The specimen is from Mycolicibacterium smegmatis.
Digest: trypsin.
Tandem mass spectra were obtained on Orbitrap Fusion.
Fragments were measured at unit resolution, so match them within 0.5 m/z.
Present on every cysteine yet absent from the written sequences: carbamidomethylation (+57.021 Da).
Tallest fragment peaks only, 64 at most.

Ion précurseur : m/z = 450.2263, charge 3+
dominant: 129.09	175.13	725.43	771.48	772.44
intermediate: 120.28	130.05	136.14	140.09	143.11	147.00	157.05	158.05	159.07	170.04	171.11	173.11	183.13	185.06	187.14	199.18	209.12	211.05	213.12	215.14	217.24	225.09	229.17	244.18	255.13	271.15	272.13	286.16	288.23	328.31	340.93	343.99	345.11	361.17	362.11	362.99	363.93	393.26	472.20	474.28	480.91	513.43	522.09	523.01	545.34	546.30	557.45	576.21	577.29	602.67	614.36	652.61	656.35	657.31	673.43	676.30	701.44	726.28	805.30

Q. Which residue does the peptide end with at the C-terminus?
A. The residue is arginine (R).

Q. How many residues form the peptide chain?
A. Residue count: 10.

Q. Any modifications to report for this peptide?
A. No, none to report.

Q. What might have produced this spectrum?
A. SSIQKEWEWR [confident]

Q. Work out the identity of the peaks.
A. 361.17 is y(2), 676.30 is y(4), 805.30 is y(5), 288.23 is b(3), 673.43 is b(6), 472.20 is y(3)-H2O, 147.00 is a(2), 157.05 is b(2)-H2O or y(1)-H2O, 175.13 is y(1) or b(2), 159.07 is W immonium

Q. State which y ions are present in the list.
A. y2, y4 and y5.

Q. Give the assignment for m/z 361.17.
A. The ion observed at m/z 361.17 is y(2). It represents the last 2 residues (WR), charge 1+.

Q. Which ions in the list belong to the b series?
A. b3 and b6.

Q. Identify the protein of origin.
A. Histidine kinase (MSMEG_0934, A0QQZ9), residues 136 to 145.